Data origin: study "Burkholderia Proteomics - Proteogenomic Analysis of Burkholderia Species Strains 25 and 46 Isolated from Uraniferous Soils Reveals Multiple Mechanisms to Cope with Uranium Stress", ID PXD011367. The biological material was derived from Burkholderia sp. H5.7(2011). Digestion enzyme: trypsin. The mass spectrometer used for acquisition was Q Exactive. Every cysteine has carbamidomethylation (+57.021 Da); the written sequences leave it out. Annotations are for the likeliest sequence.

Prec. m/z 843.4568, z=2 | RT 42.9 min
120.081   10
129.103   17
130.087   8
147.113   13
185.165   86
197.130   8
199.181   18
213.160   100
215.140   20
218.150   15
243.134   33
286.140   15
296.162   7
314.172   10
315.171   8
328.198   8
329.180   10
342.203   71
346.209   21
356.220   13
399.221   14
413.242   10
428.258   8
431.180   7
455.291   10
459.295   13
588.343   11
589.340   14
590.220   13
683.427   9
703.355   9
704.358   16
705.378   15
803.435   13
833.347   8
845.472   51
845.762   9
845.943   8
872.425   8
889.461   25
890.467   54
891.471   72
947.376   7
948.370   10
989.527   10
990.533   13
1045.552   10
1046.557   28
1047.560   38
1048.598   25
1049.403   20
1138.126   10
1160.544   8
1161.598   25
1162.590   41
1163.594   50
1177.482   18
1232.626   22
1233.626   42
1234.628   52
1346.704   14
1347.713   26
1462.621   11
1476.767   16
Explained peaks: {"y1": 147.113, "y2": 218.150, "y3": 346.209, "y4": 459.295, "y5": 588.343, "y6": 703.355, "y8": 889.461, "y10": 1045.552, "b2": 213.160, "b3": 342.203, "b4": 455.291, "y1-18": 129.103, "y1-17": 130.087, "y3-18": 328.198, "y3-17": 329.180, "a2": 185.165, "internal ELA-18": 296.162, "internal ELA": 314.172, "internal IEL": 356.220, "internal SVDE": 431.180}
Best candidate: VIELADGVSVDEIQAK
Confidence in the match: high
Close rivals: -
Modifications: none | Chemical formula: C73H124N18O27 | Calculated monoisotopic mass: 1684.8883 Da | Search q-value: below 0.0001 | Measured neutral mass: 1684.899 Da